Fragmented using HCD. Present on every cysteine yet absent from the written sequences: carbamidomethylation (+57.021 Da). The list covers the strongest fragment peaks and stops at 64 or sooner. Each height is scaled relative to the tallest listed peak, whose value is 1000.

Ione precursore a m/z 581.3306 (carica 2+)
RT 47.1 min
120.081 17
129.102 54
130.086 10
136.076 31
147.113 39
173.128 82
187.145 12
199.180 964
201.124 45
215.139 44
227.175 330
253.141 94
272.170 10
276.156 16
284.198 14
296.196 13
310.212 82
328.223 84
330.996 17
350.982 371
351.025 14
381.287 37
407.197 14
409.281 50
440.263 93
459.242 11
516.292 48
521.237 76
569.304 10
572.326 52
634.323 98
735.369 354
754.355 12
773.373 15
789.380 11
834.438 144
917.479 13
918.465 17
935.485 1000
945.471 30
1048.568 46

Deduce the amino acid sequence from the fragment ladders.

Precursor neutral mass is 1160.647 Da (m/z 581.3306, charge state 2+).

y ladder as read from the C-terminus, with water plus a proton (19.018) as the base:
y1 147.113: +128.095 = K
y2 276.156: +129.043 = E
y3 407.197: +131.041 = M
y4 521.237: +114.040 = N
y5 634.323: +113.086 = L/I
y6 735.369: +101.046 = T
y7 834.438: +99.069 = V
y8 935.485: +101.047 = T
y9 1048.568: +113.083 = L/I
From the last y ion to the intact peptide (MH+): 113.09 = L/I

The b-ion series, read from the N-terminus, with a start of 1.007 (one proton):
b2 227.175: +226.168 = tentatively L/I + L/I
b3 328.223: +101.048 = T

matched_peptide = IITVTLNMEK; calculated_mass = 1160.647 Da. The masses do not tell L from I, so that choice is not read from the ladders.

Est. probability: 99%
Fragment matches:
129.102  y1-H2O
130.086  y1-NH3
147.113  y1
173.128  TV-CO internal
187.145  IT-CO internal
199.180  a2
201.124  TV internal
215.139  IT internal
227.175  b2
276.156  y2
310.212  b3-H2O
328.223  b3
407.197  y3
409.281  b4-H2O
459.242  y8-H2O(2+)
521.237  y4
572.326  prec-H2O(2+)
634.323  y5
735.369  y6
834.438  y7
917.479  y8-H2O
918.465  y8-NH3
935.485  y8
1048.568  y9